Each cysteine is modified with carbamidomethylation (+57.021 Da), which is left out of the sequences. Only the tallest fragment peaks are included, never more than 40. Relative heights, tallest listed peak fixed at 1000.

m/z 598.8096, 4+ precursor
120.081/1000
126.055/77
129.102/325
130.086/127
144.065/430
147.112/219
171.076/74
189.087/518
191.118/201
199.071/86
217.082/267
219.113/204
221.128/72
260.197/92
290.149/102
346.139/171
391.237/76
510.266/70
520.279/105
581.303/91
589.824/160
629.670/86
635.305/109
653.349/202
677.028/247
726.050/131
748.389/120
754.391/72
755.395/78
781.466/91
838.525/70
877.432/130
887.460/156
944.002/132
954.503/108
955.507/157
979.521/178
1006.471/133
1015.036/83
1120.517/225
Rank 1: DTFAALGRVNVKNEEIDEMIK
Posterior probability: 0.99
Monoisotopic mass: 2391.2104 Da
Precursor error: -0.5 ppm
Explained intensity: 78%
Bonds covered: 14 of 20
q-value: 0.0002
Protein's organism: Homo sapiens
Precursor neutral mass: 2391.209 Da
Peaks accounted for: imm F (120.081) | y1-H2O (129.102) | y1-NH3 (130.086) | y1 (147.112) | a2 (189.087) | int(FA-CO) (191.118) | b2-H2O (199.071) | b2 (217.082) | int(FA) (219.113) | y2 (260.197) | int(FAA) (290.149) | b3-H2O (346.139) | y3 (391.237) | y4 (520.279) | y16 3+ (629.670) | y5 (635.305) | y17 3+ (653.349) | y18 3+ (677.028) | y19 3+ (726.050) | y6 (748.389) | y7 (877.432) | y15 2+ (887.460) | y16 2+ (944.002) | y17 2+ (979.521) | y8 (1006.471) | y18 2+ (1015.036) | y9 (1120.517)

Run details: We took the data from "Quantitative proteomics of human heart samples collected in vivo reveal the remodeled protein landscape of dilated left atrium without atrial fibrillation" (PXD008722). Taxonomy: Homo sapiens. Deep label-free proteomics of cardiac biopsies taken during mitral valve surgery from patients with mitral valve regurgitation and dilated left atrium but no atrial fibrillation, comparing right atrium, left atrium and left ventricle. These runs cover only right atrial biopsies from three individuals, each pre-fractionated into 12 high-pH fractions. Sample details: material: right atrium biopsy; clinical group: mitral valve regurgitation; fraction: 2. Enzyme used for proteolysis: trypsin. Measured on Q Exactive (HCD).